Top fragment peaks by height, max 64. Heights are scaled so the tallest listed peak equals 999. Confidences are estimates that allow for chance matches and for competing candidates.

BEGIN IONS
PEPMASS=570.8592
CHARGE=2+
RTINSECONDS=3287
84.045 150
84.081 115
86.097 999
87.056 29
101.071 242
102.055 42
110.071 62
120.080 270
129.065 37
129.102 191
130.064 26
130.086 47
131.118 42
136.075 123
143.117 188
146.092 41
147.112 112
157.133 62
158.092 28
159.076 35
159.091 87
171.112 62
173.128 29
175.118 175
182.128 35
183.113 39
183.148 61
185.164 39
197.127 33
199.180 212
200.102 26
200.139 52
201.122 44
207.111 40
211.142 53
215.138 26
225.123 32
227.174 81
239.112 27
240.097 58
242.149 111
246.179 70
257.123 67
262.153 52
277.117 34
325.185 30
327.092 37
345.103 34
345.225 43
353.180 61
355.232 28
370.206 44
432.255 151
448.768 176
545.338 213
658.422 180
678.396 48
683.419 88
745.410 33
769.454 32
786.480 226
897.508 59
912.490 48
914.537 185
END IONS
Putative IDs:
1. ILQQILSAVR, 99%
Elemental formula: C51H93N15O14 | Mass error: +1.1 ppm | Backbone bonds with an ion: 7 of 9 | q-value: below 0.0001 | Organism: Phaeodactylum tricornutum | Stretches of unproven order: A8-V9
Peak annotations:
84.045	immonium Q-17
86.097	immonium L/I
101.071	immonium Q
143.117	AV-28 internal
158.092	y1-17
159.076	SA internal
171.112	AV internal
173.128	LS-28 internal
175.118	y1
183.113	LS-18 internal
199.180	a2
201.122	LS internal
227.174	b2
242.149	LQ internal
257.123	QQ internal
345.225	y3
355.232	b3
370.206	LQQ internal
432.255	y4
448.768	y8-18^2
545.338	y5
658.422	y6
769.454	y7-17
786.480	y7
897.508	y8-17
914.537	y8

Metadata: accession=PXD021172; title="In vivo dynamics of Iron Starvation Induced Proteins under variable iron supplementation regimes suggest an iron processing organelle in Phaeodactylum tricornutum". Source organism: Phaeodactylum tricornutum. The study follows the in vivo localisation of fluorescently tagged iron starvation induced proteins in the diatom Phaeodactylum tricornutum under different iron sources and iron status. A global proteomic analysis compared iron-deficient cells with iron-deficient cells exposed to the siderophore-analogue gallium-desferrichrome (Ga(III)-DFCH) to identify cellular responses to siderophores. The sample: material: cells. The sample was digested using trypsin. Acquisition was done on Q Exactive Plus.